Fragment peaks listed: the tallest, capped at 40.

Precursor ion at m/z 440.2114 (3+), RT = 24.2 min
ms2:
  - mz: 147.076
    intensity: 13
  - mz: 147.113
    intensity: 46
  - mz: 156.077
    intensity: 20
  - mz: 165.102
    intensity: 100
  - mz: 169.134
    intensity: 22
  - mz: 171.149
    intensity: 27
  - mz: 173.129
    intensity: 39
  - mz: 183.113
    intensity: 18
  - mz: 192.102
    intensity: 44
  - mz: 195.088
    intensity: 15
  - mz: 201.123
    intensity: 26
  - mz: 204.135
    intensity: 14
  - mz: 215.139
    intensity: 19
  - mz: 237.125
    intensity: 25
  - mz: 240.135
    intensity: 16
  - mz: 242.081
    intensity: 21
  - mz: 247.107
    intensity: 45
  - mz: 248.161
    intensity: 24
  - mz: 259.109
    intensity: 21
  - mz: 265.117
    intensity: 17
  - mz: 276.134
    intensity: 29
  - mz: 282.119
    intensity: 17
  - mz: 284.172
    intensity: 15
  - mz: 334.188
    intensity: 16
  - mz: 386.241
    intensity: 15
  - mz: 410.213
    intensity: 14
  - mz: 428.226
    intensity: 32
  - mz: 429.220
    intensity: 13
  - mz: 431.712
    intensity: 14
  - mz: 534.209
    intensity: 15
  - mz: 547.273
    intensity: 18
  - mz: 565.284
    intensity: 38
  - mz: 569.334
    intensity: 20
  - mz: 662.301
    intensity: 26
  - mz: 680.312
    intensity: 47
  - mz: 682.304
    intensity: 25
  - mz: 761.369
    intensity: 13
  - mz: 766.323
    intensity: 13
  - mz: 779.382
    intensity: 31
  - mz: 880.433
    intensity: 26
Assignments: 147.113 y(1), 259.109 b(2)-NH3, 276.134 b(2), 282.119 HSG internal, 284.172 y(2), 410.213 y(4)-H2O, 428.226 y(4), 431.712 y(8)-H2O^2, 547.273 y(5)-H2O, 565.284 y(5), 662.301 y(6)-H2O, 680.312 y(6), 761.369 y(7)-H2O, 779.382 y(7), 880.433 y(8)
Best hit: FQYTVN(+0.98)HSGHK [99%]
Modifications: deamidation on N6
Formula: C59H83N17O18
Calculated mass: 1317.6102 Da
Matched intensity: 38%
Bond coverage: 8 of 10
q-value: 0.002
Order not shown by the fragments: F1-Q2, S8-G9

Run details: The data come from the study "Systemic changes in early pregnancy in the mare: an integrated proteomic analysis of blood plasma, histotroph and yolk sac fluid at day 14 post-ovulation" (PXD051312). Sampled organism(s): Equus caballus. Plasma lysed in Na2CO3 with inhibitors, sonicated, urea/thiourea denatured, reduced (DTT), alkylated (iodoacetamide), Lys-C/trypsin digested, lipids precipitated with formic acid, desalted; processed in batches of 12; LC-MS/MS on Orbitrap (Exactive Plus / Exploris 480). The protease here was trypsin. Fragment ions were generated by HCD.